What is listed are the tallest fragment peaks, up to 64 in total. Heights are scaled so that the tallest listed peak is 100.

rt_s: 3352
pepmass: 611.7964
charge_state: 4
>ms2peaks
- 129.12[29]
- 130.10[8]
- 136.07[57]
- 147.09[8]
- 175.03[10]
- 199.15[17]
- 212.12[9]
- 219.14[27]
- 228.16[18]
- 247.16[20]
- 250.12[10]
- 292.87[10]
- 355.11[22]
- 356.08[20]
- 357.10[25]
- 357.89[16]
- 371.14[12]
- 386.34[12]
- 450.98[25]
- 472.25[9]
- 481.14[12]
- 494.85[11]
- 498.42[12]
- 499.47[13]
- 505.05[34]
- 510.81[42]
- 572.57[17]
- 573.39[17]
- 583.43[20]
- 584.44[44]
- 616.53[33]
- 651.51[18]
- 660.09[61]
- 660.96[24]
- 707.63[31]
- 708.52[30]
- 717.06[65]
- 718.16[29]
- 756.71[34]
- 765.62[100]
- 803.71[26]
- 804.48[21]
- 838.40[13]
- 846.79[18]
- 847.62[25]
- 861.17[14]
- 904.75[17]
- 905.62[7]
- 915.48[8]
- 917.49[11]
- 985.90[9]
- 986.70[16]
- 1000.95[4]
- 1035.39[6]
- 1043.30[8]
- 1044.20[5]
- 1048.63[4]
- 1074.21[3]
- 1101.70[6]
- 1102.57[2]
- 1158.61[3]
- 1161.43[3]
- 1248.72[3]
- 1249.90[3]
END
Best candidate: FVINYDYPNSSEDYVHRIGR
Probability correct: 0.99
Modifications: none
Molecular formula: C110H158N30O34
Calculated monoisotopic mass: 2443.1557 Da
Error: +0.3 ppm
Bonds covered: 11 of 19
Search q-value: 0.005
Organism: Homo sapiens
Measured neutral mass: 2443.156 Da
Annotation: 175.03 [y1], 450.98 [y7^2+], 616.53 [y10^2+], 660.09 [y11^2+], 717.06 [y12^2+], 765.62 [y13^2+], 510.81 [y13^3+], 846.79 [y14^2+], 904.75 [y15^2+], 985.90 [y16^2+], 1043.30 [y17^2+], 247.16 [b2], 915.48 [b7], 219.14 [a2], 136.07 [immonium Y]

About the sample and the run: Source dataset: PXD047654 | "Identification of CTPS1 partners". The sample material stems from Homo sapiens. Recorded for this sample: strain: HEK293T; material: cells; extract: GFP-Trap immunoprecipitate, on-bead tryptic digest. Proteolysis was carried out with trypsin. Tandem mass spectra were obtained on Orbitrap Fusion by means of HCD fragmentation. Fragments were measured at unit resolution, so match them within 0.5 m/z.